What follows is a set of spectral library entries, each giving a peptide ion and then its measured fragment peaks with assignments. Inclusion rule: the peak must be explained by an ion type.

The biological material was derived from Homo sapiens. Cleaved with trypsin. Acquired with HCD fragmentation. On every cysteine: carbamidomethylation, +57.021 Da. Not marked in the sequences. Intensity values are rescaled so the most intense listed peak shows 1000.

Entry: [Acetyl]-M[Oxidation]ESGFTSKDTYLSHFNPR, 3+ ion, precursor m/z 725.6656
```
'110.071': 108 H immonium
'136.076': 120 Y immonium
'162.058': 91 a1
'190.053': 1000 b1
'319.096': 126 b2
'335.674': 161 y5^2
'379.190': 106 y6^2
'386.216': 70 y3
'393.177': 71 int SGFT
'406.126': 86 b3
'445.139': 156 b4-H2O
'533.283': 224 y4
'567.788': 97 y9^2
'619.634': 155 y16^3
'619.969': 243 y16^3 13C
'625.300': 134 y10^2
'662.649': 170 y17^3
'662.983': 290 y17^3 13C
'670.341': 193 y5
'704.332': 612 precursor-CH4SO^3
'719.658': 151 precursor-H2O^3
'732.862': 89 y12^2
'733.367': 132 y12^2 13C
'757.373': 351 y6
'783.388': 217 y13^2
'856.926': 103 y14^2
'870.458': 140 y7
'885.434': 428 y15^2
'928.950': 362 y16^2
'993.469': 473 y17^2
'1033.528': 94 y8
'1134.564': 91 y9
'1249.598': 196 y10
```
Reliability: firm

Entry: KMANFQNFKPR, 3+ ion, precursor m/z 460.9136
```
'101.071': 166 Q immonium
'104.053': 168 M immonium
'120.081': 974 F immonium
'175.090': 155 int MA-CO
'175.119': 223 y1
'186.087': 213 int AN
'203.085': 110 int MA
'243.116': 82 b2-NH3
'255.145': 81 y2-NH3
'272.171': 1000 y2
'274.172': 83 y4^2
'276.135': 88 int FQ
'317.128': 165 int MAN
'333.156': 80 int ANF
'386.710': 102 y6-NH3^2
'400.266': 389 y3
'428.196': 267 b4-NH3
'445.224': 115 b4
'455.236': 310 precursor-NH3^3
'455.570': 336 precursor-NH3^3 13C
'468.756': 196 y7^2
'525.778': 197 y8^2
'547.336': 360 y4
'552.783': 91 y9-NH3^2
'561.296': 483 y9^2
'575.266': 108 b5-NH3
'592.293': 120 b5
'626.816': 356 y10^2
'627.318': 379 y10^2 13C
'644.351': 203 y5-NH3
'661.378': 619 y5
'772.412': 124 y6-NH3
'789.437': 262 y6
'936.507': 155 y7
'1050.549': 106 y8
```
Reliability: firm